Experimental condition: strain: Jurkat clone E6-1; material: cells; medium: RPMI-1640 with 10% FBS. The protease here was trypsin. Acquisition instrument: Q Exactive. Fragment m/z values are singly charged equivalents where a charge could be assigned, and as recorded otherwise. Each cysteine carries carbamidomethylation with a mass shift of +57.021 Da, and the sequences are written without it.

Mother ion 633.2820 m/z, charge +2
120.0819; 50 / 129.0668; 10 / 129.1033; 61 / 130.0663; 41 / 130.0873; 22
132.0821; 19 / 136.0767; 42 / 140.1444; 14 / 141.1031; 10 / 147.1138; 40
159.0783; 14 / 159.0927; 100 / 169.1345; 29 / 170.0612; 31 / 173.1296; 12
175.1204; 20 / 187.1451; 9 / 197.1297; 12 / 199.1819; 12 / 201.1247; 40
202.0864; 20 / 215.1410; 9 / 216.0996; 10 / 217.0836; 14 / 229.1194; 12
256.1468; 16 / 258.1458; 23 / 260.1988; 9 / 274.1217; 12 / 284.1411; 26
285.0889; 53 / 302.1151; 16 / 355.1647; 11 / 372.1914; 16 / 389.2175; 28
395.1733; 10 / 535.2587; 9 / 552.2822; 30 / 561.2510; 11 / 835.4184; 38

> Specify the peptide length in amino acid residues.
It contains 9 residues.

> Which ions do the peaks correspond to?
- y1, 147.1138
- y3, 389.2175
- y4, 552.2822
- y6, 835.4184
- b2, 302.1151
- y1-H2O, 129.1033
- y1-NH3, 130.0873
- y2-NH3, 258.1458
- y3-NH3, 372.1914
- y4-NH3, 535.2587
- a2, 274.1217
- internal PWYN, 561.2510
- Y immonium, 136.0767
- W immonium, 159.0927

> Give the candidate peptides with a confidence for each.
WDEPWYNQK [0.99]